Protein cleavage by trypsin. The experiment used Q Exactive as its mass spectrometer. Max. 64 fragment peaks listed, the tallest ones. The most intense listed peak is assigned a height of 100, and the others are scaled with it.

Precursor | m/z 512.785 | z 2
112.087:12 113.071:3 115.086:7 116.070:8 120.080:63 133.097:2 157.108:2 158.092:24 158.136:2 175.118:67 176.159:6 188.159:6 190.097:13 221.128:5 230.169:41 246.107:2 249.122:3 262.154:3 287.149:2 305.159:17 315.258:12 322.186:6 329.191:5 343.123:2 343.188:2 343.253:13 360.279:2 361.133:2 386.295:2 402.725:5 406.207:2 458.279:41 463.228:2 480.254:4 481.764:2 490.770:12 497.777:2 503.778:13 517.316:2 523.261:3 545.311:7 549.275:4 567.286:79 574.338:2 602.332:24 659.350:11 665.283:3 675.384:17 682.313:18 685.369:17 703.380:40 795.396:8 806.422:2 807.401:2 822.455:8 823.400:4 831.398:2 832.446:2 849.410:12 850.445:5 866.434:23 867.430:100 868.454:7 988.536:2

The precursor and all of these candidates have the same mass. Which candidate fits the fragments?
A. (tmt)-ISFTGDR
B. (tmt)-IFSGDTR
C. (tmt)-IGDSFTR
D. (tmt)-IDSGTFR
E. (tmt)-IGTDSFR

Final answer: D, (tmt)-IDSGTFR. Ion types: b and y; matched: 4 for A, 4 for B, 5 for C, 11 for D and 6 for E.

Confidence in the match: 0.99
Peak labels: 112.087 = immonium R-NH3, 120.080 = immonium F, 157.108 = y1-H2O, 158.092 = y1-NH3, 175.118 = y1, 221.128 = int. TF-CO, 230.169 = intact tag, 246.107 = int. SGT, 249.122 = int. TF, 305.159 = y2-NH3, 315.258 = a1, 322.186 = y2, 343.253 = b1, 361.133 = int. DSGT, 406.207 = y3-NH3, 458.279 = b2, 463.228 = y4-NH3, 480.254 = y4, 503.778 = p-H2O^2, 517.316 = a3, 545.311 = b3, 549.275 = y5-H2O, 567.286 = y5, 574.338 = a4, 602.332 = b4, 665.283 = y6-NH3, 675.384 = a5, 682.313 = y6, 685.369 = b5-H2O, 703.380 = b5, 822.455 = a6, 850.445 = b6